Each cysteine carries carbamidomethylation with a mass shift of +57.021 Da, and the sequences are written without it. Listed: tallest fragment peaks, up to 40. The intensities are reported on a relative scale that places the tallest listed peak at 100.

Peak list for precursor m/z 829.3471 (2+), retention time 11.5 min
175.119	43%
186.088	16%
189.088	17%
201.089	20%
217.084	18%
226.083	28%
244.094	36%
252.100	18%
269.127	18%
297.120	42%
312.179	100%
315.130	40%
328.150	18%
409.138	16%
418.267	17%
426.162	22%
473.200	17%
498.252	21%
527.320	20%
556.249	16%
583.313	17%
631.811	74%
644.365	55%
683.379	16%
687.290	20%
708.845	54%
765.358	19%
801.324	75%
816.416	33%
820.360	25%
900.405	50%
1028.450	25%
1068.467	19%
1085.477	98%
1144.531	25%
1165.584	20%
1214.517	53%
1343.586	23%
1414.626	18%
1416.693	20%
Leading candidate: ENAEEGQVNMEN[Deamidated]HR
Est. probability: 0.98
Modified residues: deamidation on N12
Monoisotopic mass: 1656.6798 Da
Precursor mass error: -0.1 ppm
Bonds covered: 11 of 13
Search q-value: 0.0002
Observed mass: 1656.680 Da
Residues whose order the peaks leave open: E1-N2, E11-N12
Peaks accounted for:
175.119	43% <y1>
186.088	16% <NA internal>
189.088	17% <none>
201.089	20% <AE internal>
217.084	18% <none>
226.083	28% <b2-H2O>
244.094	36% <b2>
252.100	18% <none>
269.127	18% <none>
297.120	42% <b3-H2O>
312.179	100% <y2>
315.130	40% <b3>
328.150	18% <none>
409.138	16% <none>
418.267	17% <none>
426.162	22% <b4-H2O>
473.200	17% <none>
498.252	21% <none>
527.320	20% <none>
556.249	16% <y4>
583.313	17% <none>
631.811	74% <none>
644.365	55% <none>
683.379	16% <none>
687.290	20% <y5>
708.845	54% <none>
765.358	19% <none>
801.324	75% <y6>
816.416	33% <none>
820.360	25% <none>
900.405	50% <y7>
1028.450	25% <y8>
1068.467	19% <y9-NH3>
1085.477	98% <y9>
1144.531	25% <none>
1165.584	20% <none>
1214.517	53% <y10>
1343.586	23% <y11>
1414.626	18% <y12>
1416.693	20% <none>

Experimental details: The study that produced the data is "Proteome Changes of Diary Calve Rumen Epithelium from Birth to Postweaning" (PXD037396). Organism: Bos taurus. Protein digestion was performed with trypsin. How were the spectra acquired? On Q Exactive HF, using HCD.